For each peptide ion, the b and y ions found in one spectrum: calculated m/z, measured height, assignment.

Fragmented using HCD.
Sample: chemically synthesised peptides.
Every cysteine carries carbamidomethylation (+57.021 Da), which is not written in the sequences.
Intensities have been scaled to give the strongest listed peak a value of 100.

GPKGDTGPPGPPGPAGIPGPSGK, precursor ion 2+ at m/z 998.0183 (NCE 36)
155.08 | 8 "b2"
204.13 | 7 "y2"
283.18 | 4 "b3"
291.17 | 3 "y3"
340.20 | 3 "b4"
388.22 | 26 "y4"
445.24 | 17 "y5"
455.22 | 5 "b5"
542.29 | 100 "y6"
556.27 | 6 "b6"
613.29 | 6 "b7"
655.38 | 3 "y7"
691.88 | 2 "y16++"
710.35 | 5 "b8"
712.40 | 3 "y8"
807.40 | 3 "b9"
864.42 | 10 "b10"
880.49 | 4 "y10"
937.51 | 3 "y11"
961.47 | 4 "b11"
1034.56 | 4 "y12"
1115.55 | 4 "b13"
1131.62 | 10 "y13"
1188.64 | 5 "y14"
1285.69 | 5 "y15"
1340.66 | 5 "b16"
1382.74 | 7 "y16"
1439.76 | 3 "y17"
1453.74 | 15 "b17"

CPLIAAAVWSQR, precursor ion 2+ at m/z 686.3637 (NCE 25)
258.09 | 7 "b2"
371.17 | 62 "b3"
390.21 | 10 "y3"
484.26 | 31 "b4"
555.30 | 17 "b5"
576.29 | 17 "y4"
606.35 | 10 "y11++"
626.33 | 10 "b6"
675.36 | 14 "y5"
697.37 | 7 "b7"
746.39 | 21 "y6"
817.43 | 34 "y7"
888.47 | 100 "y8"
1001.55 | 28 "y9"
1114.64 | 14 "y10"

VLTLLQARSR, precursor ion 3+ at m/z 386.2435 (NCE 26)
213.16 | 5 "b2"
365.72 | 5 "y6++"
422.26 | 8 "y7++"
472.79 | 100 "y8++"
529.33 | 27 "y9++"

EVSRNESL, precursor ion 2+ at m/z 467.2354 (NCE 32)
132.10 | 44 "y1"
219.13 | 31 "y2"
229.12 | 5 "b2"
472.25 | 4 "b4"
586.29 | 5 "b5"
618.32 | 6 "y5"
705.35 | 100 "y6"
715.34 | 20 "b6"
802.37 | 14 "b7"
804.42 | 7 "y7"

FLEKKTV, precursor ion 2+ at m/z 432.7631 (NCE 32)
118.09 | 27 "y1"
219.13 | 21 "y2"
261.16 | 47 "b2"
302.69 | 3 "y5++"
347.23 | 64 "y3"
359.23 | 46 "y6++"
374.22 | 14 "b6++"
390.20 | 12 "b3"
475.32 | 55 "y4"
518.30 | 5 "b4"
604.37 | 100 "y5"
646.39 | 20 "b5"
717.45 | 43 "y6"
747.44 | 9 "b6"

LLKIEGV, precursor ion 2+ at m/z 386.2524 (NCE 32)
118.09 | 31 "y1"
175.11 | 26 "y2"
227.18 | 12 "b2"
304.15 | 14 "y3"
355.27 | 35 "b3"
417.23 | 15 "y4"
468.35 | 9 "b4"
545.33 | 100 "y5"
597.40 | 5 "b5"
654.42 | 9 "b6"
658.41 | 57 "y6"

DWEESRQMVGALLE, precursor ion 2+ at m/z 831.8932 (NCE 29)
148.06 | 32 "y1"
261.14 | 100 "y2"
302.11 | 20 "b2"
374.23 | 12 "y3"
431.16 | 9 "b3"
466.20 | 6 "b7++"
502.29 | 5 "y5"
531.72 | 13 "b8++"
581.25 | 18 "b9++"
601.36 | 6 "y6"
609.76 | 69 "b10++"
645.28 | 77 "b11++"
701.82 | 10 "b12++"
931.39 | 13 "b7"
1016.56 | 3 "y9"
1062.43 | 24 "b8"
1103.59 | 8 "y10"
1161.50 | 43 "b9"
1218.52 | 13 "b10"
1232.63 | 5 "y11"
1289.56 | 69 "b11"
1361.67 | 3 "y12"
1402.64 | 35 "b12"

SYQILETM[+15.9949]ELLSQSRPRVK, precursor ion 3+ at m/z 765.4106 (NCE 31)
147.11 | 14 "y1"
251.10 | 22 "b2"
379.16 | 42 "b3"
479.28 | 3 "y8++"
492.25 | 14 "b4"
499.34 | 6 "y4"
592.37 | 8 "y10++"
605.33 | 3 "b5"
656.89 | 8 "y11++"
730.41 | 8 "y12++"
780.93 | 39 "y13++"
845.45 | 61 "y14++"
901.99 | 100 "y15++"
958.54 | 64 "y16++"
1022.56 | 25 "y17++"